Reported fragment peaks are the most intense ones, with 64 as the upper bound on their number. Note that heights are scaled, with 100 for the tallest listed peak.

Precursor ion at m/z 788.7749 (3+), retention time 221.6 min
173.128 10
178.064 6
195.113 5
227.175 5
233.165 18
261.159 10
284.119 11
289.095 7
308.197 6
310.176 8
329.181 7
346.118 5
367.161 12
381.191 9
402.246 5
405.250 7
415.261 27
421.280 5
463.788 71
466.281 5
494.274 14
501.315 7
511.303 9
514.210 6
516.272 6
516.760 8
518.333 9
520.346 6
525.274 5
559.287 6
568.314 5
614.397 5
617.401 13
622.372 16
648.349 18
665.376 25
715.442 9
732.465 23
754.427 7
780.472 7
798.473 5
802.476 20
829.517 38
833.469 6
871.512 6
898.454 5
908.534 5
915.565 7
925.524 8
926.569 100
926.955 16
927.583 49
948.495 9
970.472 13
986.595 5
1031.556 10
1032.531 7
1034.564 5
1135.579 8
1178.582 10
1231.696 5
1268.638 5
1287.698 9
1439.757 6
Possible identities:
1. (carb)-LFPPWIKPADTEPPPLLVYK [very likely]
PTMs: carbamylation on the N-terminus
Calculated monoisotopic mass: 2363.2929 Da
Explained intensity: 47%
Protein match: Pre-mRNA-processing-splicing factor 8 (PRPF8, Q6P2Q9)
Protein positions: 935-954
Protein's organism: Homo sapiens
Neutral mass: 2363.303 Da
Ions assigned: y2 = 310.176 | y6 = 732.465 | y7 = 829.517 | y7++ = 415.261 | y8 = 926.569 | y8++ = 463.788 | b7 = 925.524 | y6-NH3 = 715.442 | int. PPL = 308.197 | int. PPW = 381.191 | int. PPPL = 405.250 | int. PPLL = 421.280 | int. PPWI = 494.274 | int. PADTE = 514.210 | int. PPPLL = 518.333 | int. PPLLV = 520.346 | int. PPPLLV = 617.401 | int. PPWIK = 622.372

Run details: Organism: Homo sapiens. Sample conditions: strain: LoVo. Cleavage enzyme: trypsin. Fragmentation used: HCD.